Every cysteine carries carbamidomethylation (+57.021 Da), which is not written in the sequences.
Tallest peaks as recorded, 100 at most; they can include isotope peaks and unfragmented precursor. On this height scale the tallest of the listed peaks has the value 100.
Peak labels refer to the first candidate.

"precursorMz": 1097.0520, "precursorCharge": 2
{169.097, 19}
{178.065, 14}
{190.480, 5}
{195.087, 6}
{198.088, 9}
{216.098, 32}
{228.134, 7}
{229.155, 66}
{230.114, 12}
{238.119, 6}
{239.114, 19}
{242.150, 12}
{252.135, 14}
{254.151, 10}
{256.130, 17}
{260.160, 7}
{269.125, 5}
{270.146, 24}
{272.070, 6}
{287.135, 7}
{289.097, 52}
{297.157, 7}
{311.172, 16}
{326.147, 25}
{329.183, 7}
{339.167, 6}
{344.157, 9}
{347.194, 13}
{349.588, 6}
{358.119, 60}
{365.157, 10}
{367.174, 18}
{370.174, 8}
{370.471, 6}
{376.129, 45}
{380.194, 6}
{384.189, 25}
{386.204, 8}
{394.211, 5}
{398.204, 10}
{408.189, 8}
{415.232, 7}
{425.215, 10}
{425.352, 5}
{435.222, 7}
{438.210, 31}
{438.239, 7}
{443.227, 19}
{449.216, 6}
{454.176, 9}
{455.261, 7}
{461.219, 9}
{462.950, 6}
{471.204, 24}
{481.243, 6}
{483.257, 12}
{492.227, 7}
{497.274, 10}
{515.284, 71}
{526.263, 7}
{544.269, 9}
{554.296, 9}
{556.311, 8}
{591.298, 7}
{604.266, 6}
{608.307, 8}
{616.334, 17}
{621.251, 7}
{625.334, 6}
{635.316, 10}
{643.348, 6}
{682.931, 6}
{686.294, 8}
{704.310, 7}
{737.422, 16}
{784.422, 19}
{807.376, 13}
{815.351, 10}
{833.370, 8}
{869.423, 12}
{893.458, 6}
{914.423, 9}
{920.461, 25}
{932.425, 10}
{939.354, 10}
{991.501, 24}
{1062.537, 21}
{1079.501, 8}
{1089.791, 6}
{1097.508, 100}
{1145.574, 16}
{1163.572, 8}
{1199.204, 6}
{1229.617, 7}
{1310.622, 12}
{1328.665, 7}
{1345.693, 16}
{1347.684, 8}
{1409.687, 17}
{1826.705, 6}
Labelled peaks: 515.284 y5 | 438.210 b4 | 920.461 b9 | 384.189 int(PASQ) | 270.146 int(PAT) | 991.501 b10 | 1062.537 b11 | 784.422 y8 | 239.114 b2 | 367.174 b3 | 616.334 y6 | 256.130 int(PAS) | 1409.687 b14 | 1145.574 b12-H2O | 1345.693 b14-CH4SO | 252.135 int(PAT-H2O) | 807.376 b8 | 347.194 y3 | 242.150 y2-H2O | 483.257 int(PASNI) | 1310.622 b13 | 497.274 y5-H2O | 554.296 int(PASNIA) | 386.204 int(ASNI) | 370.174 int(PASN) | 297.157 int(QAP) | 438.239 int(PATPA) | 329.183 y3-H2O | 260.160 y2 | 287.135 int(ASQ) | 238.119 int(PAS-H2O) | 269.125 int(ASQ-H2O)
Best hit: THQAPASNIAATM[Oxidation]VPATPASQL - 99%
PTMs: oxidation on M13; Theoretical neutral mass: 2192.0896 Da; Precursor mass error: -0.1 ppm; Share of listed intensity explained: 36%; Backbone bonds with an ion: 13 of 21; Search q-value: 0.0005; Source protein: TATA-box-binding protein (tbp-1, P32085); Protein positions: 140-161

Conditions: The sample was prepared from Caenorhabditis elegans. The sample: strain: syp-4::ha(ie29); gfp::cosa-1(meIs8); genotype: HA-tagged SYP-4, GFP-tagged COSA-1; material: meiotic nuclei from germline; time: young adult (48 hours after L1); medium: peptone-enriched nematode growth medium with E. coli OP50; treatment: bait: anti-HA antibody (SYP-4::HA); extract: anti-HA immunoprecipitation, in-gel digestion. The sample was digested using chymotrypsin.